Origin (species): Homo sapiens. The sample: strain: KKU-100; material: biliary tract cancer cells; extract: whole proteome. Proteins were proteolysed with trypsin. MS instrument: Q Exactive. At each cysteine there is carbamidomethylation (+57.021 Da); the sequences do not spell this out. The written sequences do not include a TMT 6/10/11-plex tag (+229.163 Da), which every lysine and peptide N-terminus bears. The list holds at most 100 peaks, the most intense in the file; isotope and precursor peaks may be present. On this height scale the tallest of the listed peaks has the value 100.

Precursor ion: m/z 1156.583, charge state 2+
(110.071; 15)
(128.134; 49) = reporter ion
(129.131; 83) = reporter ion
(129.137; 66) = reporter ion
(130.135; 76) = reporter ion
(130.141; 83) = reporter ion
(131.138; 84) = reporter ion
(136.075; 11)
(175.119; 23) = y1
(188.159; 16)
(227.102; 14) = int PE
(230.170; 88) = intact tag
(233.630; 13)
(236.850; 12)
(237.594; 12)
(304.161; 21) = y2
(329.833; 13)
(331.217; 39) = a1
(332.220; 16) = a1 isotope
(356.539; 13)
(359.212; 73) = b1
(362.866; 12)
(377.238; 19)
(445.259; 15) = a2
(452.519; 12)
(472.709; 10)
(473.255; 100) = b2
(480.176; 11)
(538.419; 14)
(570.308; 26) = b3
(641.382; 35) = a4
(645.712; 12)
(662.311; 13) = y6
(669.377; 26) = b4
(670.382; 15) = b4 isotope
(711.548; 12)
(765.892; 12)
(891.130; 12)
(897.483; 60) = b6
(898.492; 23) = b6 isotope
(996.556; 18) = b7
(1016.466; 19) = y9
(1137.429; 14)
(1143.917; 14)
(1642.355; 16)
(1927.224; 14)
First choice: ENPVLDVVSNPEQTAGEER [99%]
Elemental formula: C94[13C]4H159N26[15N]O37; Monoisotopic mass: 2311.1495 Da; Matched intensity: 79%; Bonds covered: 10 of 18; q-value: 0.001; Protein match: TP53-binding protein 1 (TP53BP1, Q12888); Position in protein: 55-73; Species: Homo sapiens; Precursor neutral mass: 2311.151 Da